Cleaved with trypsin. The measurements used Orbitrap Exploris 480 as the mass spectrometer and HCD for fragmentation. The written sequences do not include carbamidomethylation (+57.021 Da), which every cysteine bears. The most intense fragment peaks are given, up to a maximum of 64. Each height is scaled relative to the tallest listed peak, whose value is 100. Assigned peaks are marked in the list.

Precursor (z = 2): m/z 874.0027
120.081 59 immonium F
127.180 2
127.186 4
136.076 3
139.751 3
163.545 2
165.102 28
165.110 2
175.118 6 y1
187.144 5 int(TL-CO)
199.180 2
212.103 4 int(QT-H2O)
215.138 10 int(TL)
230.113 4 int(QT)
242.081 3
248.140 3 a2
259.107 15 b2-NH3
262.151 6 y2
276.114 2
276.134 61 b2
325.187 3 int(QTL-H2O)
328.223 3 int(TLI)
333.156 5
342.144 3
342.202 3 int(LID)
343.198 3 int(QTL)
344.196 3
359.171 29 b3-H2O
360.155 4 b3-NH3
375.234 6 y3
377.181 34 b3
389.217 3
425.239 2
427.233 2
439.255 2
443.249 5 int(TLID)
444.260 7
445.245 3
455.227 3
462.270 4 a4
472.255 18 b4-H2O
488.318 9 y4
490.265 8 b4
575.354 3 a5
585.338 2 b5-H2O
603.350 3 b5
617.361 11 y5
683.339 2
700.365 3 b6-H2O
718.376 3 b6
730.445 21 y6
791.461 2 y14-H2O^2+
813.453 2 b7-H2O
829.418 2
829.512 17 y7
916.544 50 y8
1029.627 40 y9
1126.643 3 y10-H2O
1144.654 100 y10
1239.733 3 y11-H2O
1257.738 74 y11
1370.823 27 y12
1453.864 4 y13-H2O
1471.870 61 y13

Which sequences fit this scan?
FQTLIDLSVIEILSR
Confidence in the match: 99%

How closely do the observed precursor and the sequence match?
Using the theoretical m/z of 874.0036, one obtains an error of -1.1 ppm.

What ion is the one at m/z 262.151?
The identity of the m/z 262.151 peak is y2: the last 2 residues (SR), charge 1+.

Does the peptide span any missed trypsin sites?
The peptide contains none.